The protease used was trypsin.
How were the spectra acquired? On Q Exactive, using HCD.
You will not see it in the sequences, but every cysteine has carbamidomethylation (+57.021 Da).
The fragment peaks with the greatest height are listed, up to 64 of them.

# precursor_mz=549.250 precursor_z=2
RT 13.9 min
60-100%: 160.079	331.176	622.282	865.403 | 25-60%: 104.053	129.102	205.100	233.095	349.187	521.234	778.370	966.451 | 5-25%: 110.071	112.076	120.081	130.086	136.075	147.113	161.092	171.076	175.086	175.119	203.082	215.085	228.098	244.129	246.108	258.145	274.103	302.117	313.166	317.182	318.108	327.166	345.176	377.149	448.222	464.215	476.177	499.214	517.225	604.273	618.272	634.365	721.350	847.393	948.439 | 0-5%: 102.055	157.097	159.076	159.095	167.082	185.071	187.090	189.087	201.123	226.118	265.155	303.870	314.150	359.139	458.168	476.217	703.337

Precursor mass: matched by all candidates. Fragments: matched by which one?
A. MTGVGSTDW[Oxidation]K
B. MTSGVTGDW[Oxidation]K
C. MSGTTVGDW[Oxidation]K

B fits best. Matching b and y ions: 6 for A, 12 for B and 7 for C.

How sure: 0.90
Fragment assignments:
immonium M 104.053
y1-H2O 129.102
y1-NH3 130.086
y1 147.113
internal GV 157.097
internal TG 159.076
internal TS-CO 161.092
internal TS-H2O 171.076
internal TS 189.087
internal VT 201.123
a2 205.100
b2-H2O 215.085
internal SGV-H2O 226.118
internal TSG-H2O 228.098
b2 233.095
internal SGV 244.129
internal TSG 246.108
internal GVT 258.145
internal TGD 274.103
b3-H2O 302.117
internal DW[Oxidation] 318.108
y2-H2O 331.176
internal TSGV 345.176
y2 349.187
b4-H2O 359.139
b4 377.149
a5 448.222
y3 464.215
internal TGDW[Oxidation] 476.177
b5 476.217
y4 521.234
y5-H2O 604.273
y5 622.282
y6-H2O 703.337
y6 721.350
y7 778.370
y8-H2O 847.393
y8 865.403
y9-H2O 948.439
y9 966.451